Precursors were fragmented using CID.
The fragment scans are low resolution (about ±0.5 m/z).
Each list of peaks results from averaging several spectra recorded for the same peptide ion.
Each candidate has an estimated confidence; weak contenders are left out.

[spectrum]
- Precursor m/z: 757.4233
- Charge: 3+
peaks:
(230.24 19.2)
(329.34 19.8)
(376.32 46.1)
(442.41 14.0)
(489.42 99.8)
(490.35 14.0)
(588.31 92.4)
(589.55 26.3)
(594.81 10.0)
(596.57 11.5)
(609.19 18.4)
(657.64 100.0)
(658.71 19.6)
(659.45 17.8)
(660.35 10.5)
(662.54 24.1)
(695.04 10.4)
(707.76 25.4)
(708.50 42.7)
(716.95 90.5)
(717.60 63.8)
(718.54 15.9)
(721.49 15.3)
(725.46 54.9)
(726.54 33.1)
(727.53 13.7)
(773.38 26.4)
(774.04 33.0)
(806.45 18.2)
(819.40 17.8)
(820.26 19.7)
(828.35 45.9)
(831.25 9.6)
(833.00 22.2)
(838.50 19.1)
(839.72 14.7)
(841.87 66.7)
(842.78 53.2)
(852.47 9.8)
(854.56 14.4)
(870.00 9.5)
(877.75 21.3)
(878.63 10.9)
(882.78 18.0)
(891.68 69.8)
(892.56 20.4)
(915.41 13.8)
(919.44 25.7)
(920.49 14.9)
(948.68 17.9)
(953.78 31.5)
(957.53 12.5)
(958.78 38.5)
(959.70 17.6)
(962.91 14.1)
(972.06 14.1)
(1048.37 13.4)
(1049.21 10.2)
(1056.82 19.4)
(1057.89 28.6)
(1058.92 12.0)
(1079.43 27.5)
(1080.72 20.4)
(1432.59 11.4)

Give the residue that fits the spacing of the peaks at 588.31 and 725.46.
Here the gap is 137.15, a match for histidine (H) with its residue mass of 137.06.

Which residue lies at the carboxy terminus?
Lysine, written K.

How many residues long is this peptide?
Length: 15 residues.

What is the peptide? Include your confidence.
* [+229.1629]-VLFC[+57.0215]GLC[+57.0215]HTDLHVIK[+229.1629], confident, 99%

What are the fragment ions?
[(376.32, "y1"), (489.42, "y2"), (588.31, "y3"), (725.46, "y4"), (838.50, "y5"), (953.78, "y6"), (596.57, "y8²⁺"), (915.41, "y13²⁺"), (329.34, "b1"), (442.41, "b2"), (806.45, "b5"), (919.44, "b6"), (1079.43, "b7"), (609.19, "b8²⁺"), (659.45, "b9²⁺"), (1432.59, "b10"), (716.95, "b10²⁺"), (773.38, "b11²⁺"), (891.68, "b13²⁺"), (594.81, "b13³⁺"), (841.87, "b12²⁺ or y12²⁺"), (490.35, "y2 13C"), (726.54, "y4 13C"), (920.49, "b6 13C")]

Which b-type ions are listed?
b1, b2, b5, b6, b7, b8, b9, b10, b11 and b13.

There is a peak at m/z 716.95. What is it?
The ion b10²⁺ accounts for m/z 716.95: the first 10 residues (VLFCGLCHTD), charge 2+.